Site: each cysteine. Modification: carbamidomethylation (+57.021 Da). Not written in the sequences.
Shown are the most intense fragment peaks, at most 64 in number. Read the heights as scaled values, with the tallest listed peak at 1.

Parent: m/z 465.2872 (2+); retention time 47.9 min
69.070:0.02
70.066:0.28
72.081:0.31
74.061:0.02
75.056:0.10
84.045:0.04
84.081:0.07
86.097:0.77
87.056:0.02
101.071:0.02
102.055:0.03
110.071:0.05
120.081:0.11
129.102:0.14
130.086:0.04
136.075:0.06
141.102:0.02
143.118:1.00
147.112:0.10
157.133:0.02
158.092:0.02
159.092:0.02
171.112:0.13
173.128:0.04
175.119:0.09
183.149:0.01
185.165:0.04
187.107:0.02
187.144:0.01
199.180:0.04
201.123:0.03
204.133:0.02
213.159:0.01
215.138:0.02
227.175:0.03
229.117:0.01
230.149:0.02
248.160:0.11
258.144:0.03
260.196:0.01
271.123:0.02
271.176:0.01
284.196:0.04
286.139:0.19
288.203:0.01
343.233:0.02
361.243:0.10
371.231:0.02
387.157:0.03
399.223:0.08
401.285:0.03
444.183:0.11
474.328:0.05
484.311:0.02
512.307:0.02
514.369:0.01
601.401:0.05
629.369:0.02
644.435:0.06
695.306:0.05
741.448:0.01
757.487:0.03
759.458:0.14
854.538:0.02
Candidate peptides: {"GIDGLILTK": "very high"}
Modifications: none; Mass error: +0.6 ppm; Explained intensity: 65%; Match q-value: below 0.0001; Source protein: Signal recognition particle receptor subunit alpha homolog (PTTT1_LOCUS18805, A0A8J9X5X7); Organism: Phaeodactylum tricornutum; Neutral mass: 928.560 Da; Order not fixed by the main ion series: G1-I2, G4-L5
Ions assigned: 74.061 immonium T; 84.081 immonium K-NH3; 86.097 immonium L/I; 129.102 y1-H2O; 130.086 y1-NH3; 143.118 a2; 147.112 y1; 171.112 b2; 187.144 int. LT-CO; 199.180 int. LI-CO; 201.123 int. ID-CO; 215.138 int. LT; 227.175 int. LI; 229.117 int. ID; 230.149 y2-H2O; 248.160 y2; 258.144 a3; 284.196 int. GLI; 286.139 b3; 343.233 y3-H2O; 361.243 y3; 371.231 y7-H2O^2; 399.223 int. IDGL; 474.328 y4; 644.435 y6; 741.448 y7-H2O; 759.458 y7; 854.538 y8-H2O
Probable co-eluting peptide: RDDGPPGVSLLIR/3 at m/z 465.60, with 175.119 y1; 288.203 y2; 401.285 y3; 444.183 b4; 514.369 y4; 601.401 y5; 695.306 b7; 757.487 y7

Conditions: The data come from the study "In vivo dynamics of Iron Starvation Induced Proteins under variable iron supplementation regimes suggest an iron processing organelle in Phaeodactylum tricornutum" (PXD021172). Source organism: Phaeodactylum tricornutum. Recorded for this sample: material: cells. Protease for the digest: trypsin. The measurements were made on Q Exactive Plus.